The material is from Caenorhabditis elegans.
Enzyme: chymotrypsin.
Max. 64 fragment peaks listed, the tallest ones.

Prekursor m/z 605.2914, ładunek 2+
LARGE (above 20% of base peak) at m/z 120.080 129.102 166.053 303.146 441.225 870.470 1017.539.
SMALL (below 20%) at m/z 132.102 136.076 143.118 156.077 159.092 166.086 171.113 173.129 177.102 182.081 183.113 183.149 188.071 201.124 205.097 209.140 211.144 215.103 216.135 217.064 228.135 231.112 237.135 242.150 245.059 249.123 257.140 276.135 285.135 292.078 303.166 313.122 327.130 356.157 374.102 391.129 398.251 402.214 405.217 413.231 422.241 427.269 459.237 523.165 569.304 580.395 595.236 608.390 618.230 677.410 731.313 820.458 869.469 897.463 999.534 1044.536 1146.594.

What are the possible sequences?
AGLRPIC[Carbamidomethyl]EFM[Oxidation] (high, 99%)

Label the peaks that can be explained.
120.080 imm(F)
166.053 y1
242.150 b3
249.123 y2-64
313.122 y2
398.251 b4
580.395 a6
608.390 b6
869.469 a8
897.463 b8
1044.536 b9